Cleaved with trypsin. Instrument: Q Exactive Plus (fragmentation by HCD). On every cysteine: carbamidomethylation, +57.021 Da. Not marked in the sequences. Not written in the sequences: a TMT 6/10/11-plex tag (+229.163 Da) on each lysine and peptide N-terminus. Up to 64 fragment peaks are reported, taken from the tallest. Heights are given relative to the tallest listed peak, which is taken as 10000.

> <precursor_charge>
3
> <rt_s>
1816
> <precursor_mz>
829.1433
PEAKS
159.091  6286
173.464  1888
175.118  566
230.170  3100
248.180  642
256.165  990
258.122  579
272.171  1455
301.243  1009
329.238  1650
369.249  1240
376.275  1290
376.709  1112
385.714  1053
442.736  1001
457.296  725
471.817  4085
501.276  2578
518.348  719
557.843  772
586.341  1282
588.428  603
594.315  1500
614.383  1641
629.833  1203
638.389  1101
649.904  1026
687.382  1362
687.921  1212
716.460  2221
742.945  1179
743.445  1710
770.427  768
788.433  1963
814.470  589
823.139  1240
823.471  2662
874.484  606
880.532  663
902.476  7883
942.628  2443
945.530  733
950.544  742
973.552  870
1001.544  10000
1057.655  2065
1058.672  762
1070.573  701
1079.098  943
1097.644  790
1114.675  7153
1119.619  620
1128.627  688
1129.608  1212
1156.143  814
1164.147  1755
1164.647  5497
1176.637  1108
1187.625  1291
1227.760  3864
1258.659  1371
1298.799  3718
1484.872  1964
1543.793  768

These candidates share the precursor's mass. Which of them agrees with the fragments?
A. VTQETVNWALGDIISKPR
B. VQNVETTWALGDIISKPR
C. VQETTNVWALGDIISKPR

C, which is VQETTNVWALGDIISKPR. How many b and y ions match? 23 for A, 22 for B and 27 for C.

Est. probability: 99%
Interpreted peaks: 175.12 y_1; 272.17 y_2; 716.46 y_4; 942.63 y_6; 471.82 y_6++; 1057.66 y_7; 1114.68 y_8; 557.84 y_8++; 1227.76 y_9; 614.38 y_9++; 1298.80 y_10; 649.90 y_10++; 1484.87 y_11; 742.95 y_11++; 950.54 y_15++; 1079.10 y_17++; 329.24 b_1; 457.30 b_2; 586.34 b_3; 687.38 b_4; 788.43 b_5; 902.48 b_6; 1001.54 b_7; 1187.63 b_8; 1258.66 b_9; 1543.79 b_12; 1156.14 b_17++; 1097.64 y_8-NH3; 1070.57 y_17-NH3++; 770.43 b_5-H2O; 301.24 a_1; 874.48 a_6; 973.55 a_7; 823.14 precursor-H2O+++; 823.47 precursor-NH3+++; 258.12 int WA; 159.09 Imm-W; 230.17 tag ion; 743.45 y_11++ 13C